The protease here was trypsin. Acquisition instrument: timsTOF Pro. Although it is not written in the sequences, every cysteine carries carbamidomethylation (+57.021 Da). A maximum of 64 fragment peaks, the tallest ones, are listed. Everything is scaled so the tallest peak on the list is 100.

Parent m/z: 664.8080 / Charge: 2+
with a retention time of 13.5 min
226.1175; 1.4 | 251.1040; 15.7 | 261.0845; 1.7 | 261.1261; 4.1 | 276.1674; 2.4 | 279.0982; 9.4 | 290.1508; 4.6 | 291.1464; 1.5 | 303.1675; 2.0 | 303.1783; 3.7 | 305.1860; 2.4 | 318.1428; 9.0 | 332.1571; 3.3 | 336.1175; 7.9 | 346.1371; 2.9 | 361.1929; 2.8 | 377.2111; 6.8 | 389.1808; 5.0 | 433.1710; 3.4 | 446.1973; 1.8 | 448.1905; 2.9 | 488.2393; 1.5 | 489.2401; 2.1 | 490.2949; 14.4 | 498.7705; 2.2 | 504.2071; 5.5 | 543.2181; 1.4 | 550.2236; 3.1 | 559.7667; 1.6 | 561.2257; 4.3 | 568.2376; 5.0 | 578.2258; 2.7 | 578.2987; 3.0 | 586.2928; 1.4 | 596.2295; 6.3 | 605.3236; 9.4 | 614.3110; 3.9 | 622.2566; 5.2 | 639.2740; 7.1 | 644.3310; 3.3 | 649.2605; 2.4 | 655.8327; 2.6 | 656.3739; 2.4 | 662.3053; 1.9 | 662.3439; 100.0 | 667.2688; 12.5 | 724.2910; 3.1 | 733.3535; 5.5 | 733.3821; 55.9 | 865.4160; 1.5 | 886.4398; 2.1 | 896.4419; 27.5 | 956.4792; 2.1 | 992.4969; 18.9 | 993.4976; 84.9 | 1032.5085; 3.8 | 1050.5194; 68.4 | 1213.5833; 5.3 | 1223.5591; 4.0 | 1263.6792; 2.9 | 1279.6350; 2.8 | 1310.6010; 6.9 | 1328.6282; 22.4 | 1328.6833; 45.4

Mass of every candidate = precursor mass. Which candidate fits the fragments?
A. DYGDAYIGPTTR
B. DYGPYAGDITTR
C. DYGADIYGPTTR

Answer: B
How many b and y ions match? 7 for A, 16 for B and 7 for C.

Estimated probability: 99%
Peak labels: 276.17 y2, 377.21 y3, 490.29 y4, 605.32 y5, 662.34 y6, 733.38 y7, 896.44 y8, 993.50 y9, 1050.52 y10, 1213.58 y11, 279.10 b2, 336.12 b3, 433.17 b4, 596.23 b5, 667.27 b6, 724.29 b7, 644.33 y6-18, 1032.51 y10-18, 261.08 b2-18, 578.23 b5-18, 649.26 b6-18, 251.10 a2, 568.24 a5, 639.27 a6, 318.14 int YGP, 332.16 int PYA, 389.18 int GPYA, 504.21 int PYAGD